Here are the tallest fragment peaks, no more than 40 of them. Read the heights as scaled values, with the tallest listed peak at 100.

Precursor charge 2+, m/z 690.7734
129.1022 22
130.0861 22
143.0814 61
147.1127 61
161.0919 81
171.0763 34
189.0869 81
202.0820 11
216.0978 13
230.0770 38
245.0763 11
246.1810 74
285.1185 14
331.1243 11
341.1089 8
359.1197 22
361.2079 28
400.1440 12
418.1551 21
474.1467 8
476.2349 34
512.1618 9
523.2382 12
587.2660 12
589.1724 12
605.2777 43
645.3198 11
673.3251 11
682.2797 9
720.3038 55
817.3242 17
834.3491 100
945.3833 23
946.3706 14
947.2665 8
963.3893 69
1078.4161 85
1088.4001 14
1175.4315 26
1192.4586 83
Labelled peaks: y1 +K 147.11, y2 +V 246.18, y3 +D 361.21, y4 +D 476.23, y5 +E 605.28, y6 +D 720.30, y7 +N 834.35, y8 +E 963.39, y9 +D 1078.42, y10 +N 1192.46, b2 +ST 189.09, b4 +ND 418.16, y1-H2O 129.10, y1-NH3 130.09, y5-H2O 587.27, y7-NH3 817.32, y8-H2O 945.38, y8-NH3 946.37, y10-NH3 1175.43, b2-H2O 171.08, b3-H2O 285.12, b4-H2O 400.14, a2 161.09, internal ND-CO 202.08, internal TN 216.10, internal ND 230.08, internal DE 245.08, internal TND 331.12, internal NDE-H2O 341.11, internal NDE 359.12, internal DEND 474.15
Peptide call: STNDENDEDDVK
Confidence in the match: 99%
Could also be: none
Elemental formula: C52H81N15O29
Calculated monoisotopic mass: 1379.5325 Da
Intensity explained: 88%
Stretches of unproven order: S1-T2

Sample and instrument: In terms of species, the sample is from Arabidopsis thaliana. The sample: strain: Col-0; genotype: wild type; material: thylakoid stroma lamellae fraction. Proteolytic enzyme: trypsin. Tandem mass spectra were obtained on Q Exactive by means of HCD fragmentation.